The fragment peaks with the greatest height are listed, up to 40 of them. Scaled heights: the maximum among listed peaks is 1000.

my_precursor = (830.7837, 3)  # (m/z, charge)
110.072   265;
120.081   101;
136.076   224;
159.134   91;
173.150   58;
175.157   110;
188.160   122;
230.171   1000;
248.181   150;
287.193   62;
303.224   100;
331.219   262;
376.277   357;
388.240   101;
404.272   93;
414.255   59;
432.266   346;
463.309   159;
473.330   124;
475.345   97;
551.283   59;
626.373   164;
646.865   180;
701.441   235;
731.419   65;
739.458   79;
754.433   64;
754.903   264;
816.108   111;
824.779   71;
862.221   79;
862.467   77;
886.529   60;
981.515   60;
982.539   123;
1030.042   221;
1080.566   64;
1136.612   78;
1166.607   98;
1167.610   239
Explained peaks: 120.08: immonium F, 136.08: immonium Y, 230.17: intact tag, 303.22: a1, 331.22: b1, 376.28: y1, 404.27: a2, 414.26: b2-H2O, 432.27: b2, 463.31: y2, 551.28: PPQLD internal, 626.37: b4, 646.87: y8++, 739.46: y4, 754.43: b5, 754.90: y10++, 824.78: prec-H2O+++, 886.53: y5, 981.52: y14++, 982.54: b7, 1030.04: y15++, 1080.57: y16++, 1136.61: y7
Top candidate: [TMT6plex]-TTPPQLDTDRSYFLYSK[TMT6plex]
Match probability: 0.99
Calculated mass: 2489.3208 Da | Mass error: +3.4 ppm | Explained intensity: 67% | Stretches of unproven order: L6-D7, T8-D9, S11-Y12, L14-Y15

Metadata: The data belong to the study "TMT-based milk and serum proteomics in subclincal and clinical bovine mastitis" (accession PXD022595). Sample species: Bos taurus. Sample details: material: serum. The peptides come from proteins digested with trypsin. The measurements were made on Q Exactive.